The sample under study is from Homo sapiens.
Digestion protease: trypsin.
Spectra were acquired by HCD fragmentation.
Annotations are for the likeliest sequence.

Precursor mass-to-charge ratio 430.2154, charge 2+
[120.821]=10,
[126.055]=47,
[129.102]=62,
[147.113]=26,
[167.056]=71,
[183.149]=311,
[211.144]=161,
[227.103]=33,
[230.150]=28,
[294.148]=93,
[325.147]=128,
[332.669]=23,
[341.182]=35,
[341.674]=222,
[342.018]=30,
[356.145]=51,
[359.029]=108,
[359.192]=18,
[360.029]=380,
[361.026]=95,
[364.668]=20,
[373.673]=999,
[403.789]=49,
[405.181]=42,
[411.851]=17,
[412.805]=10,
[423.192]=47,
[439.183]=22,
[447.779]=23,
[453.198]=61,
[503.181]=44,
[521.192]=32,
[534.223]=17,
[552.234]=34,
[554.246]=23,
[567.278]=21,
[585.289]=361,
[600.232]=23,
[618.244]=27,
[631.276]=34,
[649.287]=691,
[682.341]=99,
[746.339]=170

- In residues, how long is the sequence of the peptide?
  7 amino acid residues.

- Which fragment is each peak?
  [(147.113, "y1"), (294.148, "y2"), (423.192, "y3"), (552.234, "y4"), (649.287, "y5"), (325.147, "y5++"), (746.339, "y6"), (373.673, "y6++"), (211.144, "b2"), (129.102, "y1-H2O"), (230.150, "y2-CH4SO"), (359.192, "y3-CH4SO"), (405.181, "y3-H2O"), (534.223, "y4-H2O"), (585.289, "y5-CH4SO"), (631.276, "y5-H2O"), (682.341, "y6-CH4SO"), (341.674, "y6-CH4SO++"), (364.668, "y6-H2O++"), (183.149, "a2"), (227.103, "int(PE)"), (356.145, "int(PEE)"), (453.198, "int(PPEE)"), (503.181, "int(PEEM[Oxidation])"), (600.232, "int(PPEEM[Oxidation])")]

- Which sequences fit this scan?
  IPPEEM[Oxidation]K
How sure: very high, 99%

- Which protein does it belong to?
  Cytoplasmic dynein 1 light intermediate chain 1 (DYNC1LI1, Q9Y6G9), residues 178 to 184.

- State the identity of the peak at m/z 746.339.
  For m/z 746.339, the assignment is y6: the last 6 residues (PPEEMK), charge 1+.

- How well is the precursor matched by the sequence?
  m/z (calc) = 430.2151; error = +0.6 ppm.